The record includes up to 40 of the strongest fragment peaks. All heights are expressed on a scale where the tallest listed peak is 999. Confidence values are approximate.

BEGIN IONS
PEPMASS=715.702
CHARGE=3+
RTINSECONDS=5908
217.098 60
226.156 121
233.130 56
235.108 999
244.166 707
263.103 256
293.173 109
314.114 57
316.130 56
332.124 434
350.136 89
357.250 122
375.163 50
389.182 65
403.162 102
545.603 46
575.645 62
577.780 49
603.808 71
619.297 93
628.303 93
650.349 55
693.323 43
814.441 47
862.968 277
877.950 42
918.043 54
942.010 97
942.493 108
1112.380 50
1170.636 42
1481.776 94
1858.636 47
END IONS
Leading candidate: DFSAPTLEDHFNK[Lactyl]TILPK
Reliability: 35%
Other contenders: other, probability 65%
Observed mass: 2144.084 Da
Fragment ions: {"y2-H2O": 226.16, "a2": 235.11, "y2": 244.17, "b2": 263.10, "b3-H2O": 332.12, "b3": 350.14, "y3": 357.25, "b4-H2O": 403.16, "internal-PTLEDH": 693.32, "y13^2": 814.44, "y14^2": 862.97, "y16^2": 942.01}

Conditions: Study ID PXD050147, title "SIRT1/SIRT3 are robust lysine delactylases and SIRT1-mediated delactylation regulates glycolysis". Sample from Homo sapiens. Recorded for this sample: strain: HepG2; material: cells; health: hepatoblastoma; genotype: SIRT1 knockout; extract: lysine lactylation peptide enrichment (pan anti-Kla). Protease used: trypsin. The instrument was Q Exactive HF, and the fragmentation method was HCD.